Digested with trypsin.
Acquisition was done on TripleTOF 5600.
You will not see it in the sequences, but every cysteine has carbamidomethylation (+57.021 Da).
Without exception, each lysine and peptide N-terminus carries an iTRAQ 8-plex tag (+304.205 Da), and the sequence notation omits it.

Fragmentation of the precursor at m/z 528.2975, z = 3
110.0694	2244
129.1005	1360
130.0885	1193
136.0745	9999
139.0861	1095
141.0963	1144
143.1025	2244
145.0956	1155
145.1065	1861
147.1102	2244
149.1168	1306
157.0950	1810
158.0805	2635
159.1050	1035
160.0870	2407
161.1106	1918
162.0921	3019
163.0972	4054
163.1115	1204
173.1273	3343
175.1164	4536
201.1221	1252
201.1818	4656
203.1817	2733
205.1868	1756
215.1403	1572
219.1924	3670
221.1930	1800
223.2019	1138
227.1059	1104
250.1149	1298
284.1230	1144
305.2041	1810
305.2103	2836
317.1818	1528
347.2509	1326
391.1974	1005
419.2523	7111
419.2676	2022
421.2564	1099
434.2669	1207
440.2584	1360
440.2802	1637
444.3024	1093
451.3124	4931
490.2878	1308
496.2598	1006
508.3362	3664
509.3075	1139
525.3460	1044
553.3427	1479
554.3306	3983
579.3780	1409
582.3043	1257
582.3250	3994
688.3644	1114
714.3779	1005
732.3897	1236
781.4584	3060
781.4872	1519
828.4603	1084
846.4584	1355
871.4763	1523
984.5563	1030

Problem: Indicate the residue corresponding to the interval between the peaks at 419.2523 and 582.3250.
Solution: They sit 163.0727 apart, and that matches tyrosine (Y) (residue mass 163.0633).

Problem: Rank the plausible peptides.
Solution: NYITVDELRR
Reliability: probable

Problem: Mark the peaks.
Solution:
imm Y	136.07
y1	175.12
whole tag	305.21
b1	419.25
y3	444.30
a2	554.33
b2	582.33
y5	688.36
y7-NH3	871.48
y8-NH3	984.56

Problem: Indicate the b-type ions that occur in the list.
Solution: b1 and b2.